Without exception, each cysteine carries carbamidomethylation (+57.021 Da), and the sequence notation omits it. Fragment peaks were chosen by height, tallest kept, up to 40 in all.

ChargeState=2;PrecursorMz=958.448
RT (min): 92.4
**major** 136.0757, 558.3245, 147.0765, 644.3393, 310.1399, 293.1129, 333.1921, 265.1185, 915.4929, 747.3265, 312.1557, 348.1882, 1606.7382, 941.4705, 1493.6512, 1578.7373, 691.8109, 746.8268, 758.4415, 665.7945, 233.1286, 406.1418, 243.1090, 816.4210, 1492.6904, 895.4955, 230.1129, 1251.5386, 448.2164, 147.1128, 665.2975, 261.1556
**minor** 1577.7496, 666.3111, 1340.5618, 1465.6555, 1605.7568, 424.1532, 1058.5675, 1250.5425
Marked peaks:
y_1: 147.1128
y_2: 261.1556
y_3: 348.1882
y_5: 558.3245
y_7: 758.4415
y_8: 895.4955
y_9: 1058.5675
b_2: 293.1129
b_3: 424.1532
b_3-H2O: 406.1418
b_11-H2O: 1340.5618
a_2: 265.1185
imm(Y): 136.0757
Peptide candidates:
1. EYMASEFYHSLPISNK [99%]
Molecular formula: C87H126N20O27S
Calculated mass: 1914.8822 Da
Share of listed intensity explained: 35%
Taxon: Nematostella vectensis
Residues whose order the peaks leave open: E1-Y2, A4-F7, S10-L11, P12-I13

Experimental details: This sample is of Nematostella vectensis origin. Enzyme: trypsin. Peptides were fragmented with HCD and the spectra were recorded on Q Exactive.